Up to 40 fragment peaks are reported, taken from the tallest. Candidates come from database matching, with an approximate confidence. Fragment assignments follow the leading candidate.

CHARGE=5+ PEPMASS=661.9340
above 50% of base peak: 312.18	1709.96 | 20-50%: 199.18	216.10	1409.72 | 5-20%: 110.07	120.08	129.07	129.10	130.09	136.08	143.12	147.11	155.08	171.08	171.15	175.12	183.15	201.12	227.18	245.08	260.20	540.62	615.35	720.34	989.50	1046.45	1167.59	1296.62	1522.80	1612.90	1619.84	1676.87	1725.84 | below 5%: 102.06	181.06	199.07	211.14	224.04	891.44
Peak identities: 175.12 (y1) | 312.18 (y2) | 1167.59 (y9) | 1296.62 (y10) | 1409.72 (y11) | 1522.80 (y12) | 1619.84 (y13) | 540.62 (y13+++) | 1676.87 (y14) | 227.18 (b2) | 199.18 (a2) | 129.07 (internal GA) | 155.08 (internal GP) | 183.15 (internal PI-CO) | 201.12 (internal VT) | 211.14 (internal PI) | 216.10 (internal TN) | 245.08 (internal DE) | 102.06 (imm E) | 110.07 (imm H) | 136.08 (imm Y)
Sequence: LIGATSHYVTNDLDEGPIIEQDIERVDHR
Certainty: 0.90
PTMs: none
Chemical formula: C142H225N41O50
Mass error: +0.4 ppm
Explained intensity: 57%
Cleavages seen: 9 of 28
Source protein: Formyltetrahydrofolate deformylase (purU, O34990)
Residues: 231-259
Precursor neutral mass: 3304.634 Da
Order not shown by the fragments: G3-E15, Q21-D27

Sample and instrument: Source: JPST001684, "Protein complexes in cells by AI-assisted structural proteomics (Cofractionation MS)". The sample derives from Bacillus subtilis subsp. subtilis str. 168. Recorded for this sample: strain: 168. The peptides result from digestion with trypsin. Acquisition was done on Q Exactive.